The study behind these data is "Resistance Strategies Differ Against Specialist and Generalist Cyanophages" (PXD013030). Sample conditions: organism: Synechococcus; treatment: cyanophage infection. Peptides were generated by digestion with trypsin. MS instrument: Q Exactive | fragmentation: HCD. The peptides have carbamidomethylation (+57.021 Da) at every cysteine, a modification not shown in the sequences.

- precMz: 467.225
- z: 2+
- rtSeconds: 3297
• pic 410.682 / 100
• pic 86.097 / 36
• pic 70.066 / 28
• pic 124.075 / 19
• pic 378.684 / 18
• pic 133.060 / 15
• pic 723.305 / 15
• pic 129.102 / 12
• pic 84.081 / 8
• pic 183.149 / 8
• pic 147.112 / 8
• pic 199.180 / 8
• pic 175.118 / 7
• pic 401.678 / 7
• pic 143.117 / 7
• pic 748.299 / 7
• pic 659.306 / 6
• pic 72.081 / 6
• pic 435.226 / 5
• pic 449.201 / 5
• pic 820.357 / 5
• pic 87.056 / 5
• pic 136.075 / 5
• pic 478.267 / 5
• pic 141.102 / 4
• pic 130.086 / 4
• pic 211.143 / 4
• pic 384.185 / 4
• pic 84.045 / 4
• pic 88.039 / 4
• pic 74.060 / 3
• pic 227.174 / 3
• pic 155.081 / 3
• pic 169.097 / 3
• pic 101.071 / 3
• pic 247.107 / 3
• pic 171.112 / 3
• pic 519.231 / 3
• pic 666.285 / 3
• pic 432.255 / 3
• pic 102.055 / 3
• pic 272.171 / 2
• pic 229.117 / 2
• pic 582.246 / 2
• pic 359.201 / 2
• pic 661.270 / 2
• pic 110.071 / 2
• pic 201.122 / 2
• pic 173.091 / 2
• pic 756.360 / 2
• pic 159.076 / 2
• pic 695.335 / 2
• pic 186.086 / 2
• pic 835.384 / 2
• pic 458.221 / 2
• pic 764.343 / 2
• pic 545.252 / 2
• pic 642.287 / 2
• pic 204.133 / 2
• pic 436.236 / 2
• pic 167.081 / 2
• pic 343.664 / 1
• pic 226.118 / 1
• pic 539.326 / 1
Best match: LPGSQM[+15.9949]ER
Assignment confidence: probable, 95%
Could also be: none
PTMs: oxidation on M6
Elemental formula: C37H64N12O14S
Monoisotopic mass: 932.4386 Da
Matched intensity: 59%
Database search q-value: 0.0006
Measured neutral mass: 932.435 Da
Peak annotations: 175.118 y1, 666.285 y5, 723.305 y6, 820.357 y7, 410.682 y7++, 211.143 b2, 659.306 y6-CH4SO, 756.360 y7-CH4SO, 378.684 y7-CH4SO++, 401.678 y7-H2O++, 695.335 b7-CH4SO, 183.149 a2, 435.226 precursor-CH4SO++, 458.221 precursor-H2O++, 155.081 internal PG, 70.066 Imm-P, 84.045 Imm-E-H2O, 86.097 Imm-L/I, 101.071 Imm-Q, 102.055 Imm-E